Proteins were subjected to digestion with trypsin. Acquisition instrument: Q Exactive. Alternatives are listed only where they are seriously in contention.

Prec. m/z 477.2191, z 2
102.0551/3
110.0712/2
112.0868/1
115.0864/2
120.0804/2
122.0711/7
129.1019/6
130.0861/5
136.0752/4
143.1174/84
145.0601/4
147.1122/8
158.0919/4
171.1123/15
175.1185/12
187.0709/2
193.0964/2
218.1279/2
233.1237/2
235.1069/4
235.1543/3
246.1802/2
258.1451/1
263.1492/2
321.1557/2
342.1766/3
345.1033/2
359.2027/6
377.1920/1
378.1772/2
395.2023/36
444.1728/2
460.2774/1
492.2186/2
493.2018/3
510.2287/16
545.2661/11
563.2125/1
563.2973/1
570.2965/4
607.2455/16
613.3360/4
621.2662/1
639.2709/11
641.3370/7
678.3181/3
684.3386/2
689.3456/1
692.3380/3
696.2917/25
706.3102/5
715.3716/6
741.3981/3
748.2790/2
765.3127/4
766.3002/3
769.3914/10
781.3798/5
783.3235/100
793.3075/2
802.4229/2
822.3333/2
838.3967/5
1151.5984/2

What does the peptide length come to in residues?
The peptide has 9 residues.

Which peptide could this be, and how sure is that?
- GISGEDGYR, probability 99%

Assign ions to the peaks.
- imm. E, 102.0551
- imm. R-NH3, 112.0868
- imm. Y, 136.0752
- a2, 143.1174
- internal SG, 145.0601
- y1-NH3, 158.0919
- b2, 171.1123
- y1, 175.1185
- internal GE, 187.0709
- b3, 258.1451
- y2-NH3, 321.1557
- y3-H2O, 377.1920
- y3-NH3, 378.1772
- y3, 395.2023
- y4-H2O, 492.2186
- y4-NH3, 493.2018
- y4, 510.2287
- y5-H2O, 621.2662
- y5, 639.2709
- y6, 696.2917
- y7-H2O, 765.3127
- y7-NH3, 766.3002
- y7, 783.3235